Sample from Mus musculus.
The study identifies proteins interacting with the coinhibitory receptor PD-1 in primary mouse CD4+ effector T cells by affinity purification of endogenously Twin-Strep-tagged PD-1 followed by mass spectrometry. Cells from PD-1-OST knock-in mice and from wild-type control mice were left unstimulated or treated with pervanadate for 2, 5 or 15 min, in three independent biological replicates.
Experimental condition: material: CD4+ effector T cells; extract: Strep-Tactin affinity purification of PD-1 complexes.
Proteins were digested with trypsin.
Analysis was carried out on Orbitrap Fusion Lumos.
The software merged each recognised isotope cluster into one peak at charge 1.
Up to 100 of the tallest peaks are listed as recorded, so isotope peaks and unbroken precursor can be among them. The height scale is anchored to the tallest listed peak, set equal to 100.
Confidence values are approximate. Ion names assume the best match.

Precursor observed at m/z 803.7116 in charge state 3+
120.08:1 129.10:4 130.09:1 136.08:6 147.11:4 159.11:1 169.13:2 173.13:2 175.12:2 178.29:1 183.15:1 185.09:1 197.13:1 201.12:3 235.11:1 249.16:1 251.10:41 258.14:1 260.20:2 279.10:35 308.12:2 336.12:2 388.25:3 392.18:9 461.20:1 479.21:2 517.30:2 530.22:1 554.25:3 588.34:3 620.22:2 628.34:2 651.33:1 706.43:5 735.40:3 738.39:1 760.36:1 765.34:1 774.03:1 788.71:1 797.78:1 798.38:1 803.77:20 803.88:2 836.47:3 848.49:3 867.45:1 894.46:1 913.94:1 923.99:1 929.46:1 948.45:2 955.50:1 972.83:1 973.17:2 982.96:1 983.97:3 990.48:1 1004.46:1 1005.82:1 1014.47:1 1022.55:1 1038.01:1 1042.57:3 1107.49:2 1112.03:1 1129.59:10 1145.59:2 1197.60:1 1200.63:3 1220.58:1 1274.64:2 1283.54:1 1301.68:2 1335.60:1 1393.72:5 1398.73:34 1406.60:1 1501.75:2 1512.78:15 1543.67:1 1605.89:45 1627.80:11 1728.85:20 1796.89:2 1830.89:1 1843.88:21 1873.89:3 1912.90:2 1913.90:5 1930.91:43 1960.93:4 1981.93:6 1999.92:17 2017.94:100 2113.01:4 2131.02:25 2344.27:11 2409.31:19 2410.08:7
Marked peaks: 120.08 immonium F, 129.10 y1-18, 130.09 y1-17, 136.08 immonium Y, 147.11 y1, 173.13 int(LS-28), 201.12 int(LS), 251.10 a2, 260.20 y2, 279.10 b2, 388.25 y3, 392.18 b3, 461.20 b4-18, 479.21 b4, 517.30 y4, 588.34 y5, 735.40 y6, 848.49 y7, 913.94 y16-17^2, 1042.57 y8, 1129.59 y9, 1200.63 y10, 1301.68 y11, 1398.73 y12, 1512.78 y13, 1627.80 y14, 1728.85 y15, 1843.88 y16, 1912.90 y17-18, 1930.91 y17, 1999.92 y18-18, 2017.94 y18, 2113.01 y19-18, 2131.02 y19
Likeliest peptide: DYLSSDTDNPTASH[+57.0215]LFAEQLK
Posterior probability: 90%
Modifications: carbamidomethylation on H14
Elemental formula: C104H157N27O39
Monoisotopic mass: 2408.1132 Da
Matched intensity: 69%
Bonds covered: 19 of 20
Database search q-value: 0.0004
Source protein: Unconventional myosin-Ig (Myo1g, Q5SUA5)
Taxon: Mus musculus
Stretches of unproven order: D1-Y2